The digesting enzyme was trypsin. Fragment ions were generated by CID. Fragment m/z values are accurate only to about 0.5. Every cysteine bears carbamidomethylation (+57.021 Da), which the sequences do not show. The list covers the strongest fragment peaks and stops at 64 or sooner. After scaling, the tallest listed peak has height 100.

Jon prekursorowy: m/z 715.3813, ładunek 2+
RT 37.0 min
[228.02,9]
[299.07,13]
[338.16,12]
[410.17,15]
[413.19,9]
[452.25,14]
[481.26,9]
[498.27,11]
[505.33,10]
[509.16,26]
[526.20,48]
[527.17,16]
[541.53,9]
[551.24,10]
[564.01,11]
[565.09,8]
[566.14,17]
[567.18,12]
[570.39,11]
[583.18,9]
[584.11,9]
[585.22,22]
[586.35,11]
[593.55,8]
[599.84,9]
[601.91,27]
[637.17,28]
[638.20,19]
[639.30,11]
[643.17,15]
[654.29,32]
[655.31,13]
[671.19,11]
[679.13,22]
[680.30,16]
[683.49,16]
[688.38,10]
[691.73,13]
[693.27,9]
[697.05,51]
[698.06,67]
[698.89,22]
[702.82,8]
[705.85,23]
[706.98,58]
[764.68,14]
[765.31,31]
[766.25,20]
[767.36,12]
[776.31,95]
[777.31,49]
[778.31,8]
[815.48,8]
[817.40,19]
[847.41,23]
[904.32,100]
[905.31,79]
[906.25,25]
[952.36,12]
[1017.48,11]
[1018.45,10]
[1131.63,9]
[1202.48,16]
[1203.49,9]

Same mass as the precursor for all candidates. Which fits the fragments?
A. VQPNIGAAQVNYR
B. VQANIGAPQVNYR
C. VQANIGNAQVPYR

Result: B, VQANIGAPQVNYR.

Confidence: firm, 99%
Peak labels:
- b2, 228.02
- b3, 299.07
- y2, 338.16
- b4, 413.19
- y3, 452.25
- a5, 498.27
- b5-NH3 or y9++, 509.16
- b5, 526.20
- b5 M+1, 527.17
- y4, 551.24
- b6-NH3 or y10++, 566.14
- b6, 583.18
- y11++, 601.91
- b7-NH3, 637.17
- b7, 654.29
- b7 M+1, 655.31
- y5, 679.13
- y6, 776.31
- y6 M+1, 777.31
- y7, 847.41
- y8, 904.32
- y9, 1017.48
- y10, 1131.63
- y11, 1202.48
- y11 M+1, 1203.49